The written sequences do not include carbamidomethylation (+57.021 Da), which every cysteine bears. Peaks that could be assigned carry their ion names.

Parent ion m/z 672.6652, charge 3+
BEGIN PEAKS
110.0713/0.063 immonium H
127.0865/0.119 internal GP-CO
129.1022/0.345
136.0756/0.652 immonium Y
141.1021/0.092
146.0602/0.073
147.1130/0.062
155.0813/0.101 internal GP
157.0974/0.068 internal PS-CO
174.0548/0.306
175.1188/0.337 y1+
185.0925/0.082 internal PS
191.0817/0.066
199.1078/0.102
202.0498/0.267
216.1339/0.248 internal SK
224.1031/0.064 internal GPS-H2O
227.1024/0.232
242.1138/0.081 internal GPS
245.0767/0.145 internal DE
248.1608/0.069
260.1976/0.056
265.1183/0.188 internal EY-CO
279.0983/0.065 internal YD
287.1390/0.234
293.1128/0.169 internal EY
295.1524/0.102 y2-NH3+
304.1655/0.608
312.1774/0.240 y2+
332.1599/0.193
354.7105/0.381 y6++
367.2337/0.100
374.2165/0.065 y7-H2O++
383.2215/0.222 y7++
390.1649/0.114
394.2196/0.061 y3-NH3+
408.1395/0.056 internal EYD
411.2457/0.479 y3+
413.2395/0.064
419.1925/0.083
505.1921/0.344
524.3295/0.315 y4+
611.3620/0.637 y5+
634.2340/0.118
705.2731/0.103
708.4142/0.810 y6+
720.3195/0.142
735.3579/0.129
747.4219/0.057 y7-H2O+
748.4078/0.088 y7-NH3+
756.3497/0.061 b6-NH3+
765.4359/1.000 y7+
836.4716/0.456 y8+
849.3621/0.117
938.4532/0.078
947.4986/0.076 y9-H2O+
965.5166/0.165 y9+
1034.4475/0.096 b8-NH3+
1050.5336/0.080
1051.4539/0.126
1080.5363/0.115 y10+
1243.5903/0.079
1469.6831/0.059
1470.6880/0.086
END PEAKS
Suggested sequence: WISKQ(+0.98)EYDEAGPSIVHR (secure)
Formula: C90H134N24O29
Calculated mass: 2014.9749 Da
Precursor mass error: -0.5 ppm
Share of listed intensity explained: 63%
Measured neutral mass: 2014.974 Da
Stretches of unproven order: W1-Y7

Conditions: This one is from Homo sapiens. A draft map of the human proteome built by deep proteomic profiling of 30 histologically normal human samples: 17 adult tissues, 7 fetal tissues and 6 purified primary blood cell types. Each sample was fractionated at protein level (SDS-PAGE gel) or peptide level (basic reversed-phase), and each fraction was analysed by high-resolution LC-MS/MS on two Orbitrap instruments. Sample details: clinical group: histologically normal; time: adult; material: urinary bladder; extract: basic reversed-phase peptide fractionation; method: basic reversed-phase fractionation, LTQ Orbitrap Elite; fraction: 12. These are HCD spectra.